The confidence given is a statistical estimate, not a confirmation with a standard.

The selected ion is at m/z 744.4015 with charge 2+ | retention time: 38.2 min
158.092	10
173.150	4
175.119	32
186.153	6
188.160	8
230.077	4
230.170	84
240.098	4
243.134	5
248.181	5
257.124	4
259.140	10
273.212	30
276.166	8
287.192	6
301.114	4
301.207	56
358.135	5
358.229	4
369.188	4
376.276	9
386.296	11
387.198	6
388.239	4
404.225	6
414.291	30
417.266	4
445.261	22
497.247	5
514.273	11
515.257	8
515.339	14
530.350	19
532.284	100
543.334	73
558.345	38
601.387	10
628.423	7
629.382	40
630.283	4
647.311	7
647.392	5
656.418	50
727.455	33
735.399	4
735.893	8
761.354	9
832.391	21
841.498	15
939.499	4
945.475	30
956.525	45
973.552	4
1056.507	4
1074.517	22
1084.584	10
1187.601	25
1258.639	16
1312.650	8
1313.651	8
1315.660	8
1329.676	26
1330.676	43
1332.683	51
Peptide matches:
- (+229.16)-ALELANDQQTR [0.99]
Molecular formula: C59[13C]4H107N18[15N]O22
Theoretical neutral mass: 1486.7943 Da
Matched intensity: 69%
Source protein: Tetratricopeptide repeat protein 36 homolog (CG14105, Q9VU70)
Position in protein: 112-122
Protein's organism: Drosophila melanogaster
Order not shown by the fragments: none
Assigned peaks:
ion	m/z
y1+	175.12
y2+	276.17
y3+	404.23
y4+	532.28
y5+	647.31
y6+	761.35
y7+	832.39
y8+	945.48
y9+	1074.52
y10+	1187.60
b1+	301.21
b2+	414.29
b3+	543.33
b4+	656.42
b5+	727.46
b6+	841.50
b7+	956.53
b8+	1084.58
y1-NH3+	158.09
y2-NH3+	259.14
y3-NH3+	387.20
y4-H2O+	514.27
y4-NH3+	515.26
y5-NH3+	630.28
y9-H2O+	1056.51
b7-NH3+	939.50
a1+	273.21
a2+	386.30
a3+	515.34
a4+	628.42
precursor-H2O++	735.40
precursor-NH3++	735.89
int(ND)	230.08
int(LE)	243.13
int(QQ)	257.12
int(AND)	301.11
int(NDQ)	358.14
tag ion	230.17

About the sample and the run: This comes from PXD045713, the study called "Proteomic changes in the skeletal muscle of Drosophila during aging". Taxonomy: Drosophila melanogaster. The sample: run type: fraction series; strain: w1118; material: thorax (skeletal muscle), male; mixed conditions: age 1 week and 8 weeks; fraction: 11. Cleavage enzyme: trypsin. These are HCD spectra acquired on Orbitrap Fusion.